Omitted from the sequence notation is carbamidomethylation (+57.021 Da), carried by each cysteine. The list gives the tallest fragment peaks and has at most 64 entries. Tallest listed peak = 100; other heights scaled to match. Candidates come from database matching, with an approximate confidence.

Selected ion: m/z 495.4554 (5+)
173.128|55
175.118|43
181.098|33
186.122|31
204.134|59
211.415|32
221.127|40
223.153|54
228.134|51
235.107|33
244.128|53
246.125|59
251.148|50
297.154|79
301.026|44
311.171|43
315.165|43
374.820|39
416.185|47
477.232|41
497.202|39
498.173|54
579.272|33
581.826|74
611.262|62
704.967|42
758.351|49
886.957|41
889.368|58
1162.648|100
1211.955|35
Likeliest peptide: AGVSICIDNMHIPTKKEDFIGK [about even, 60%]; or none of these [about even, 40%]
Observed mass: 2472.241 Da
Labelled peaks:
- 204.134: y2
- 1162.648: y10
- 581.826: y10^2
- 886.957: y15^2
- 228.134: b3
- 315.165: b4
- 186.122: y2-H2O
- 297.154: b4-H2O
- 244.128: internal-GVS
- 498.173: internal-DNMH

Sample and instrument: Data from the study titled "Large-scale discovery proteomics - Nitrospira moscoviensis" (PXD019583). This one is from Nitrospira moscoviensis. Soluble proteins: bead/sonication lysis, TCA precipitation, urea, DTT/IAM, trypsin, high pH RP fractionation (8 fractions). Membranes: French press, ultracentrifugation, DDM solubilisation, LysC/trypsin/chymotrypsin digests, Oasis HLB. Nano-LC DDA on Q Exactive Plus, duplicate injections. Conditions of this sample: run type: fraction series; strain: M-1; genome: NZ_CP011801.1; material: cells; medium: NOB mineral salts medium with nitrite; setting: membrane bioreactor, steady state; extract: soluble protein fraction, high pH reversed-phase fractionated; fraction: high pH fraction 8. The enzyme used for digestion was trypsin.